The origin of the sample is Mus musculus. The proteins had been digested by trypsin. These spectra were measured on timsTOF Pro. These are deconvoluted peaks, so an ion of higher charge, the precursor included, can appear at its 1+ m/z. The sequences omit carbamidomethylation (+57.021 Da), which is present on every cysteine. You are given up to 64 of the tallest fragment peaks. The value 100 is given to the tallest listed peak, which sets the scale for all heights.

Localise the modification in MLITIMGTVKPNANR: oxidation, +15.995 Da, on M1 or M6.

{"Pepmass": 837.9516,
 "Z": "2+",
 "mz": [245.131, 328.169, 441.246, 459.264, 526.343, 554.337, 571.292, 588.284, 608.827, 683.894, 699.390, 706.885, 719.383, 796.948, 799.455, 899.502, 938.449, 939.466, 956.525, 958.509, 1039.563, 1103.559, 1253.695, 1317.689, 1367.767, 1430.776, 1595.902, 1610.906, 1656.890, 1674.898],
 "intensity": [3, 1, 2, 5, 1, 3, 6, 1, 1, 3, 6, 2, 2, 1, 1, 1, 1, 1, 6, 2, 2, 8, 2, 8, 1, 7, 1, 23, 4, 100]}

It is M6, and not M1, that fits y(10) at 1103.559, y(12) at 1317.689 and y(13) at 1430.776. The site is M6: MLITIM[Oxidation]GTVKPNANR.

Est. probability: 0.99
Peak annotations:
b(2): 245.131
b(4)-H2O: 441.246
b(4): 459.264
b(5)-H2O: 554.337
y(5): 571.292
y(11) 2+: 608.827
y(6): 699.390
y(13)-H2O 2+: 706.885
b(6): 719.383
y(8): 899.502
y(9): 956.525
b(9)-H2O: 958.509
y(10)-CH4SO: 1039.563
y(10): 1103.559
y(12)-CH4SO: 1253.695
y(12): 1317.689
y(13): 1430.776
parent: 1674.898